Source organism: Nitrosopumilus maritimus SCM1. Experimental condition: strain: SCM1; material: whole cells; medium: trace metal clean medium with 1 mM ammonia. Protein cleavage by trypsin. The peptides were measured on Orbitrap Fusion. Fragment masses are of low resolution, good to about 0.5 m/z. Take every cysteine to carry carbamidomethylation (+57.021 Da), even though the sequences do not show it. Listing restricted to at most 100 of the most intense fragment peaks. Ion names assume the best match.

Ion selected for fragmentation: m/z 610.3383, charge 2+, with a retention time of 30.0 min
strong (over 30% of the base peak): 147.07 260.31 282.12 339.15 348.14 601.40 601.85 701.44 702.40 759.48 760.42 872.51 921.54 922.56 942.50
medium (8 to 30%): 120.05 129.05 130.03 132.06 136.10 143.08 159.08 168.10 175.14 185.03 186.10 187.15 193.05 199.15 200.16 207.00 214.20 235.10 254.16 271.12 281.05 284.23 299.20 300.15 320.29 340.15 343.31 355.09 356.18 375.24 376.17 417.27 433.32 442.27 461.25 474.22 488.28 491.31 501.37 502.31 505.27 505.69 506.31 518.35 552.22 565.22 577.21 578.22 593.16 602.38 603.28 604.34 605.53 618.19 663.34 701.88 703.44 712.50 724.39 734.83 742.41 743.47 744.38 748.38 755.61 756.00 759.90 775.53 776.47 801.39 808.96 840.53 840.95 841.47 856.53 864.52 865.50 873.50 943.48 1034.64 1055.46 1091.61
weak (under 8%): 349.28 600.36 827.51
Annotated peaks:
147.07  y1 +K
260.31  y2 +L
375.24  y3 +D
488.28  y4 +I
602.38  y5 +N
701.44  y6 +V
864.52  y7 +Y
921.54  y8 +G
461.25  y8 2+
1034.64  y9 +I
1091.61  y10 +G
186.10  b2 +QG
299.20  b3 +I
356.18  b4 +G
168.10  b2-H2O
282.12  b3-NH3
339.15  b4-NH3
600.36  b6-H2O
827.51  b8-H2O
942.50  b9-H2O
271.12  a3
601.40  precursor-H2O 2+
136.10  immonium Y
603.28  y5 13C
922.56  y8 13C
Peptide: QGIGYVNIDLK, 99%
Mods: none; Theoretical neutral mass: 1218.6608 Da; Intensity explained: 35%; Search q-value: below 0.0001; Residues the ladder does not order: none